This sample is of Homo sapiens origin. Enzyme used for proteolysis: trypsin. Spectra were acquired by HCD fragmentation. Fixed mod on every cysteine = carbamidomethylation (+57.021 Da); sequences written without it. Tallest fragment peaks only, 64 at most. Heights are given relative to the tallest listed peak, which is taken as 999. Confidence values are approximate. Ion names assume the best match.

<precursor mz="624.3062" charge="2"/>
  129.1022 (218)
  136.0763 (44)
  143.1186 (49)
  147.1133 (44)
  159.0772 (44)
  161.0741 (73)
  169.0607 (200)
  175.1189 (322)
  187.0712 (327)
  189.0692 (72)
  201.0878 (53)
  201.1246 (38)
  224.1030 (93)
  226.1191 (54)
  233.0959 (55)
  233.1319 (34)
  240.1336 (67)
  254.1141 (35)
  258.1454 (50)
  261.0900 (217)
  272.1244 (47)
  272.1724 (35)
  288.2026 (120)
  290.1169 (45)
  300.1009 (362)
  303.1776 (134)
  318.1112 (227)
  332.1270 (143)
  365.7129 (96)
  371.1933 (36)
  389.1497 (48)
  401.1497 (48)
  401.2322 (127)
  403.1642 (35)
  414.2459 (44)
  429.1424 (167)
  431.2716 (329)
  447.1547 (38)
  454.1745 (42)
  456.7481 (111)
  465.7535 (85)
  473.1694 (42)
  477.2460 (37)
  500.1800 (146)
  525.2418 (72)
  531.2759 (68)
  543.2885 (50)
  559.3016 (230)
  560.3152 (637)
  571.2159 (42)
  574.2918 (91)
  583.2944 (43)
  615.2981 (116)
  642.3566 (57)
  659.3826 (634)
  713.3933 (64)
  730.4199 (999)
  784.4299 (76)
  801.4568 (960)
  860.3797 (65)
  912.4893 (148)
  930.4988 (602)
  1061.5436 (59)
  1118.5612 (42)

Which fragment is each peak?
- y1 +R, 175.1189
- y2 +Q, 303.1776
- y3 +K, 431.2716
- y4 +E, 560.3152
- y5 +V, 659.3826
- y6 +A, 730.4199
- y6++, 365.7129
- y7 +A, 801.4568
- y7++, 401.2322
- y8 +E, 930.4988
- y8++, 465.7535
- y9 +M, 1061.5436
- y9++, 531.2759
- y10 +G, 1118.5612
- b2 +EG, 187.0712
- b3 +M, 318.1112
- b4 +E, 447.1547
- y3-NH3, 414.2459
- y4-NH3, 543.2885
- y5-NH3, 642.3566
- y6-NH3, 713.3933
- y7-NH3, 784.4299
- y8-H2O, 912.4893
- y8-H2O++, 456.7481
- b2-H2O, 169.0607
- b3-H2O, 300.1009
- b4-H2O, 429.1424
- b5-H2O, 500.1800
- b6-H2O, 571.2159
- a2, 159.0772
- a3, 290.1169
- p-H2O++, 615.2981
- int(GM-CO), 161.0741
- int(GM), 189.0692
- int(EA), 201.0878
- int(ME-CO), 233.0959
- int(EK-H2O), 240.1336
- int(EAA-H2O), 254.1141
- int(EK), 258.1454
- int(ME), 261.0900
- int(EAA), 272.1244
- int(MEA), 332.1270
- int(EAAV), 371.1933
- int(GMEA), 389.1497
- int(MEAA), 403.1642

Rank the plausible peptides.
EGMEAAVEKQR, confident, 99%